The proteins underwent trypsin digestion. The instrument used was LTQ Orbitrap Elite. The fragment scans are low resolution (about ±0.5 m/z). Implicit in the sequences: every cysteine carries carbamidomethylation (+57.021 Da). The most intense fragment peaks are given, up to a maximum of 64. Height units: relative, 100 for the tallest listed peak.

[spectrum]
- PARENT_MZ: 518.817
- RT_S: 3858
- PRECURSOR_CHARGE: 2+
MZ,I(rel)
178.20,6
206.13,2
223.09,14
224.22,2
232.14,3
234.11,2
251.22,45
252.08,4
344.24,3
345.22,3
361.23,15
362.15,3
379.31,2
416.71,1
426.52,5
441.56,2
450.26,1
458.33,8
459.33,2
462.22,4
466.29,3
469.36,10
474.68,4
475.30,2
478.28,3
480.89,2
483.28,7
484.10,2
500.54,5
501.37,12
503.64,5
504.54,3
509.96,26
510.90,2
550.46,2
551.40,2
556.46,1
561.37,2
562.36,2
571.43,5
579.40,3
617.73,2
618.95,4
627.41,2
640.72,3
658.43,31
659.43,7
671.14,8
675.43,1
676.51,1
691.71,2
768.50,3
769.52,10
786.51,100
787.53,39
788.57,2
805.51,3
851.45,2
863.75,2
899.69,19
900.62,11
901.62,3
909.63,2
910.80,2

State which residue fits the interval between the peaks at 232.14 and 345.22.
Between the peaks lies a gap of 113.08, matching leucine or isoleucine (L/I), for which the residue mass is 113.08.

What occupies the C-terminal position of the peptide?
Arginine [R].

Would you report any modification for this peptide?
No, nothing to report.

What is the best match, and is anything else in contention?
1. HLQSIILGR (confidence 0.99)

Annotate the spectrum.
ion	m/z
y7	786.51
b2	251.22
y7 M+1	787.53
y6	658.43
parent-H2O++	509.96
y8	899.69
b3-H2O	361.23
a2	223.09
y8 M+1	900.62
y7-NH3	769.52
y4	458.33
y6 M+1	659.43
y5	571.43
b4	466.29
b5	579.40
b7	805.51
y2	232.14
y3	345.22
y7-H2O	768.50
b3	379.31
y4 M+1	459.33
b5-H2O	561.37

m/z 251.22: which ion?
The peak at m/z 251.22 is assigned to b2, which represents the first 2 residues (HL), charge 1+.